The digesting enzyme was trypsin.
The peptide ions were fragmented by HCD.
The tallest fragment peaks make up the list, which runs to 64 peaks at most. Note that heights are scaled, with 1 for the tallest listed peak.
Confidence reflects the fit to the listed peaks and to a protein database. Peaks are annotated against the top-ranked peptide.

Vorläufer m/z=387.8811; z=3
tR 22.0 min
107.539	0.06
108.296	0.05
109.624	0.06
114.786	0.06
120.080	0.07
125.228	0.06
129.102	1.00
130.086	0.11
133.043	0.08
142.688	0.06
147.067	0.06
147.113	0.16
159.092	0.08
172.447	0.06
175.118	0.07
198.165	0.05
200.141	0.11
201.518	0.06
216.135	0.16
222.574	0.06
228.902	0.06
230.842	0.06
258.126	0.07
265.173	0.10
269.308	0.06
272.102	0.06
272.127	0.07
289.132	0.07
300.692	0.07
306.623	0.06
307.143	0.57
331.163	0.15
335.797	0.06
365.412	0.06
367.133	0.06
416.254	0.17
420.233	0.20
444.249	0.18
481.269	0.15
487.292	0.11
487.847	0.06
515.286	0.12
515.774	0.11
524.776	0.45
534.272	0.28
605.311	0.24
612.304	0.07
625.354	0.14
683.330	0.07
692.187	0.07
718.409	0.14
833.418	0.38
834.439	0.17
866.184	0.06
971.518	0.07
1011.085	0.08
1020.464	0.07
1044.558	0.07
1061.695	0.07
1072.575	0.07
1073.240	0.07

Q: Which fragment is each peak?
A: y1 = 147.113, y2 = 307.143, y3 = 420.233, y4 = 534.272, y5 = 605.311, y7 = 833.418, y8^2 = 481.269, y9^2 = 524.776, b4 = 444.249, y1-H2O = 129.102, y1-NH3 = 130.086, y2-H2O = 289.132, y9-H2O^2 = 515.774, a4 = 416.254, internal-SKD = 331.163, C(cam) immonium = 133.043

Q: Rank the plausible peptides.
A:
#1 ISKDLANIC(+57.02)K | high

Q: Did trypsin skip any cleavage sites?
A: Uncut after K3; total 1.

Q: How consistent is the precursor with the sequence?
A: The calculated value is m/z 387.8814, and the resulting error is -0.8 ppm.

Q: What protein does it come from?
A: Complex I assembly factor TIMMDC1, mitochondrial (TIMMDC1, Q9NPL8), residues 70 to 79.